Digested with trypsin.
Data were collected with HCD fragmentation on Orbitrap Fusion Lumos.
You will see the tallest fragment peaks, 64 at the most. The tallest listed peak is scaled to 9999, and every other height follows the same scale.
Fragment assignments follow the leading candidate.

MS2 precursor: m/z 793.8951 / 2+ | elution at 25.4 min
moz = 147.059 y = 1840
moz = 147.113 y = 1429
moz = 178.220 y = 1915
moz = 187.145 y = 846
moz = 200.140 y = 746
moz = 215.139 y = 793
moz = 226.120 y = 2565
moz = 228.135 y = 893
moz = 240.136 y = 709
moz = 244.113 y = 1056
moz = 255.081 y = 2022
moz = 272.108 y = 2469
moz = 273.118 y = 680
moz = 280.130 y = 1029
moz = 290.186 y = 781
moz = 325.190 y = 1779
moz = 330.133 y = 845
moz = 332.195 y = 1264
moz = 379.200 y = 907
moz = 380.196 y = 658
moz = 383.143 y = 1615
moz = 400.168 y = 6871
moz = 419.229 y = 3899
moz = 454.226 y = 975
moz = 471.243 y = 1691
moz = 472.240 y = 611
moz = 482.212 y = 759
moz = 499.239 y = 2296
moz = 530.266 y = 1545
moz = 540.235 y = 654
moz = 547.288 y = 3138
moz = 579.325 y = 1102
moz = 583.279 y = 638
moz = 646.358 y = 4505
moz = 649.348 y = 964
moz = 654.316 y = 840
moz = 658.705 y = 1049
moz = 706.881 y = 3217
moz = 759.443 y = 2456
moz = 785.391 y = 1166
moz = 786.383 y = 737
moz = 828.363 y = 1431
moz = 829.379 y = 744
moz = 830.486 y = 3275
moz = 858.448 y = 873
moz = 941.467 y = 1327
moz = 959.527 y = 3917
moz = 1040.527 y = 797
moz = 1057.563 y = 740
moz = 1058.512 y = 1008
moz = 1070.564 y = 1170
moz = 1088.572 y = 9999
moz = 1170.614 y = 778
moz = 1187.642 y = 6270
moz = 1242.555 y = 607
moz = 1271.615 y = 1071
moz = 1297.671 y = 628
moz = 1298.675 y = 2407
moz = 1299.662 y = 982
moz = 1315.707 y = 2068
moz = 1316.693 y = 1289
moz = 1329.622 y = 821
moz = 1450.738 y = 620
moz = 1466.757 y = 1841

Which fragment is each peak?
y1 +K 147.113
y3 +GQ 332.195
y4 +S 419.229
y5 +Q 547.288
y6 +V 646.358
y7 +I 759.443
y8 +A 830.486
y9 +E 959.527
y10 +E 1088.572
y11 +V 1187.642
y12 +Q 1315.707
y13++ +P 706.881
b2 +C[+71.0371]P 272.108
b3 +Q 400.168
b4 +V 499.239
b7 +EEA 828.363
b9 +IV 1040.527
y5-NH3 530.266
y10-H2O 1070.564
y11-NH3 1170.614
y12-H2O 1297.671
y12-NH3 1298.675
y12-H2O++ 649.348
b3-NH3 383.143
b4-NH3 482.212
a1 147.059
a2 244.113
a4 471.243
parent-NH3++ 785.391
QV-CO internal 200.140
PQ internal 226.120
QV internal 228.135
PQV internal 325.190
EEA internal 330.133
PQVEE internal 583.279
PQVEEA internal 654.316

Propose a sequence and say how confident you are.
C[+71.0371]PQVEEAIVQSGQK (0.90)

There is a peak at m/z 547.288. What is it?
What appears at m/z 547.288 is y5, namely the last 5 residues (QSGQK), charge 1+.

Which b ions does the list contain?
b2, b3, b4, b7 and b9.